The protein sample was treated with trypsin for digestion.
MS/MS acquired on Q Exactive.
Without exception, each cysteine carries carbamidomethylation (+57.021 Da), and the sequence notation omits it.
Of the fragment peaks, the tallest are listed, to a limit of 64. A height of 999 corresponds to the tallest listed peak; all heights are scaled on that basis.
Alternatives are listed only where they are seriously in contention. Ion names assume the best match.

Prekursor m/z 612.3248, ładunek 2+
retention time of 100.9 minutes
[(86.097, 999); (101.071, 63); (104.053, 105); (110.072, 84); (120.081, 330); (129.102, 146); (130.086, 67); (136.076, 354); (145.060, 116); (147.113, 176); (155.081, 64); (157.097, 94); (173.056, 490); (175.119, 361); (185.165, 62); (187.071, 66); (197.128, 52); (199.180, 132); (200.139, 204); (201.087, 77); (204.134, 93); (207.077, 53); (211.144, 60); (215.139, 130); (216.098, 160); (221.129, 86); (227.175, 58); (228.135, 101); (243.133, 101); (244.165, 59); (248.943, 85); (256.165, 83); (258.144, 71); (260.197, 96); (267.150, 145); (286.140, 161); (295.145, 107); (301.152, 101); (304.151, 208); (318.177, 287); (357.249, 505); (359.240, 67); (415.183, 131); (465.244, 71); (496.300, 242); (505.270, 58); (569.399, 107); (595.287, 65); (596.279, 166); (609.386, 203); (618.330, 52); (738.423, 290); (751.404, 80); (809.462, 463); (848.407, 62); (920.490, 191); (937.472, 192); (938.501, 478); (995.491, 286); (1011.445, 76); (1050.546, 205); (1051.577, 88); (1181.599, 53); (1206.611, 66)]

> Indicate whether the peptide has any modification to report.
Yes, the peptide has carbamylation on the N-terminus.

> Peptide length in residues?
10 residues long.

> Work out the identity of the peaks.
y1 = 175.12; y3 = 359.24; y4 = 496.30; y5 = 609.39; y6 = 738.42; y7 = 809.46; y8 = 938.50; b1 = 173.06; b2 = 286.14; b3 = 415.18; y8-H2O = 920.49; a1 = 145.06; a2 = 258.14; internal-EA = 201.09; internal-IE-CO = 215.14; internal-IE = 243.13; immonium L/I = 86.10; immonium H = 110.07

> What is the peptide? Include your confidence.
(+43.01)-EIEAEIHALR - 0.90